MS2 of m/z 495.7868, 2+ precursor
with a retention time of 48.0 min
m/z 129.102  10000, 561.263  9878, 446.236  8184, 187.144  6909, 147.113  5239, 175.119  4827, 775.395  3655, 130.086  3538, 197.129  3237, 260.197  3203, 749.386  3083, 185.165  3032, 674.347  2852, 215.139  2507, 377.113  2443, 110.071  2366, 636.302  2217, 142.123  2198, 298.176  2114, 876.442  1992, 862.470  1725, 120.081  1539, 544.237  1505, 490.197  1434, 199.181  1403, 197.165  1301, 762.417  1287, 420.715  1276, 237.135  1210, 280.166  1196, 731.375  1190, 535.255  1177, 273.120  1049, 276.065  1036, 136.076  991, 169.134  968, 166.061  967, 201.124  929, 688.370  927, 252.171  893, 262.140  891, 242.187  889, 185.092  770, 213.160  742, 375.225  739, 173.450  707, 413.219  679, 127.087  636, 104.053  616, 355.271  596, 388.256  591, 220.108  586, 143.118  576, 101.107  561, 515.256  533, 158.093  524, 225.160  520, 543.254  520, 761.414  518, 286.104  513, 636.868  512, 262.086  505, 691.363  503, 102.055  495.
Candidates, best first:
  KLITC[+57.0215]DLK | 99%
Mods: carbamidomethylation on C5
Theoretical neutral mass: 989.5580 Da
Share of listed intensity explained: 32%
Cleavages seen: 7 of 7
From protein: cysteine-S-conjugate beta-lyase (hly, D5RAN2)
Taxon: Fusobacterium nucleatum
Ion assignments: 101.107 = a(1) | 129.102 = y(1)-H2O | 130.086 = y(1)-NH3 | 147.113 = y(1) | 225.160 = b(2)-NH3 | 242.187 = b(2) | 260.197 = y(2) | 355.271 = b(3) | 375.225 = y(3) | 377.113 = internal TC[+57.0215]D | 490.197 = internal ITC[+57.0215]D | 535.255 = y(4) | 636.302 = y(5) | 731.375 = b(6) | 749.386 = y(6) | 862.470 = y(7)
Apparently also in the isolation window: ITTLDGVDR [z=2] - 175.119 = y(1) | 215.139 = b(2) | 446.236 = y(4) | 561.263 = y(5) | 674.347 = y(6) | 775.395 = y(7) | 876.442 = y(8)

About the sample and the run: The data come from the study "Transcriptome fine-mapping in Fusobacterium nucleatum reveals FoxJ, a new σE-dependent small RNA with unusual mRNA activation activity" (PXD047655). The biological material was derived from Fusobacterium nucleatum subsp. nucleatum ATCC 23726. The sample: strain: ATCC 23726; material: cells; genome: NZ_CP028109.1. Cleaved with trypsin. The instrument was Orbitrap Fusion, and the fragmentation method was HCD.